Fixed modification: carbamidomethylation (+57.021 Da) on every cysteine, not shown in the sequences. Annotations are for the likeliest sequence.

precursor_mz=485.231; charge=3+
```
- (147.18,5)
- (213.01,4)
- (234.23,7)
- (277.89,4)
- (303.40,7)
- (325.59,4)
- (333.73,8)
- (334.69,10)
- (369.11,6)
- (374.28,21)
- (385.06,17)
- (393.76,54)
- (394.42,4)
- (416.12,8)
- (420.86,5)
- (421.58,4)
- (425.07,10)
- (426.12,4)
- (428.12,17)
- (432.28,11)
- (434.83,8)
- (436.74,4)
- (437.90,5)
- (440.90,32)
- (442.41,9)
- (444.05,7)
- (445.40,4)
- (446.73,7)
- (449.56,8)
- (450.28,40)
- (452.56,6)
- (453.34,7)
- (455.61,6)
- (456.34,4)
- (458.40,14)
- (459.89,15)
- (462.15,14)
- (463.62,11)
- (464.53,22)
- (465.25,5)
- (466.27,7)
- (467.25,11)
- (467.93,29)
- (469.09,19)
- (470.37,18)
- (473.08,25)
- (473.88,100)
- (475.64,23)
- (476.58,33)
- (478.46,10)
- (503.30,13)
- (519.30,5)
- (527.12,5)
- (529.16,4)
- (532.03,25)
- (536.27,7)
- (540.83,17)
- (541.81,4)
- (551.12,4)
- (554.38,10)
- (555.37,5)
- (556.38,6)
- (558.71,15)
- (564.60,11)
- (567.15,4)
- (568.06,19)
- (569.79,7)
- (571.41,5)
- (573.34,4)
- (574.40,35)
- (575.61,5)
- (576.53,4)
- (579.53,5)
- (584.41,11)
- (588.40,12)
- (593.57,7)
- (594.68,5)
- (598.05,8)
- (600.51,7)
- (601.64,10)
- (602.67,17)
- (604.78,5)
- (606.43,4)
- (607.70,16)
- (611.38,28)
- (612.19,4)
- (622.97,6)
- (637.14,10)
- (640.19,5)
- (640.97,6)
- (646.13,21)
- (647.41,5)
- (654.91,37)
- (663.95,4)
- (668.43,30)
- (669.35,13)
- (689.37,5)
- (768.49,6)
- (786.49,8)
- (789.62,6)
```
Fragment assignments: y2+ +QR 303.40; y3+ +A 374.28; y4+ +E 503.30; y5+ +A 574.40; y6+ +D 689.37; y7+ +P 786.49; y7++ 393.76; b6+ 554.38; b7+ +N 668.43; b7++ 334.69; b9++ +PD 440.90; b10++ +A 476.58; b11++ +E 540.83; b11-H2O++ 532.03; b7+ isotope 669.35
Sequence: RGPGGENPDAEAQR
Estimated confidence: firm
Molecular formula: C57H92N22O23 | Calculated monoisotopic mass: 1452.6706 Da | Matched intensity: 25% | Cleavages seen: 7 of 13 | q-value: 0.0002 | Protein match: Proline rich basic protein 1 (Prob1, A0A087WR45) | Residues: 749-762 | Species: Mus musculus | Measured neutral mass: 1452.671 Da

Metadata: Sampled organism(s): Mus musculus. The protein sample was treated with trypsin for digestion. Spectra from LTQ Orbitrap Elite, fragmentation method CID. Fragment tolerance: 0.5 m/z.